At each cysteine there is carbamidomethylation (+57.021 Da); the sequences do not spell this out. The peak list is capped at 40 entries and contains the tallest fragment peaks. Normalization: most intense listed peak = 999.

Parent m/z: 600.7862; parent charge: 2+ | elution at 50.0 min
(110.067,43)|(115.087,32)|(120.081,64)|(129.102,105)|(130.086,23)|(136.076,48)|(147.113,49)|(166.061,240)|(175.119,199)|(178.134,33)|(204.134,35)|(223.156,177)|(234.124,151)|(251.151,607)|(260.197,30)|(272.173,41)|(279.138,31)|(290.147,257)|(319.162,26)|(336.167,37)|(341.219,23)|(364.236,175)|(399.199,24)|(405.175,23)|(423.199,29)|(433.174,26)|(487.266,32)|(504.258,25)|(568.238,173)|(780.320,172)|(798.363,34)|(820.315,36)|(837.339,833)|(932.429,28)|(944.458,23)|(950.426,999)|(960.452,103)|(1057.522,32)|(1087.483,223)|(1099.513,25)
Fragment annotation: {"175.119": "y1", "290.147": "y2", "405.175": "y3", "568.238": "y4", "780.320": "y6", "837.339": "y7", "950.426": "y8", "1087.483": "y9", "251.151": "b2", "364.236": "b3", "820.315": "y7-NH3", "223.156": "a2", "433.174": "internal-GPDY", "136.076": "immonium Y"}
Potential peptides: {"IHLGPDYDDR": "almost certain, 99%"}
PTMs: none | Elemental formula: C52H77N15O18 | Monoisotopic mass: 1199.5571 Da | Mass error: +0.6 ppm | Intensity explained: 75% | Bond coverage: 8 of 9 | Observed mass: 1199.558 Da | Order not shown by the fragments: P5-D6

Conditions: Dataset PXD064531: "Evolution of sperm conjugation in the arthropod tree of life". Sample details: organism: Cuerna striata; material: spermatostyles (pooled from several males); extract: SDS-PAGE gel slice, in-gel tryptic digest; fraction: gel slice 2. Digestion: trypsin. Measured on Orbitrap Fusion Lumos.